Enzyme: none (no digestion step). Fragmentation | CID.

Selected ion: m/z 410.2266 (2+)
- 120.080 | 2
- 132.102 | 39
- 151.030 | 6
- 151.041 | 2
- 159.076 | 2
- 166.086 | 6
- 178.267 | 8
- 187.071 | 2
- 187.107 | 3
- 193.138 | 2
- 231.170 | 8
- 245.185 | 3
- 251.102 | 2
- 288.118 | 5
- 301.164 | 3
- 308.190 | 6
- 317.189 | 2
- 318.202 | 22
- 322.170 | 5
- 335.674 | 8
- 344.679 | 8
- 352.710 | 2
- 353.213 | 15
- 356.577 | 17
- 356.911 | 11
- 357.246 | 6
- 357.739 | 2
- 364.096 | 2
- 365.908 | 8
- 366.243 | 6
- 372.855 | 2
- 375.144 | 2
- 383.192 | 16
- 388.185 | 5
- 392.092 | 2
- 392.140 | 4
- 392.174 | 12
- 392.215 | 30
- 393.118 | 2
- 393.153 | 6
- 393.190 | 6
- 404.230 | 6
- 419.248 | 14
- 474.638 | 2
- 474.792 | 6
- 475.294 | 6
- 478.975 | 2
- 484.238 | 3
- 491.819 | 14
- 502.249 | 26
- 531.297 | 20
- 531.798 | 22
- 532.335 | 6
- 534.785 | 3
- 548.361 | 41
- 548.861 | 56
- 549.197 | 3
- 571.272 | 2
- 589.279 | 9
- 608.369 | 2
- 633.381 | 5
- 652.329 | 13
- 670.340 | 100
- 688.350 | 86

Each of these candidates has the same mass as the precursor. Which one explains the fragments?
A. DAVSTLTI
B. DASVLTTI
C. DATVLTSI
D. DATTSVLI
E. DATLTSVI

Result: E, DATLTSVI. Ion matches (b and y): 4 for A, 4 for B, 6 for C, 7 for D and 11 for E.

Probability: 95%
Annotated peaks:
y1 132.102
a2 159.076
b2 187.071
int SV 187.107
y2 231.170
b3 288.118
y3 318.202
b4-H2O 383.192
y4 419.248
b5-H2O 484.238
b5 502.249
y5 532.335
b6-H2O 571.272
b6 589.279
y6 633.381
b7-H2O 670.340
b7 688.350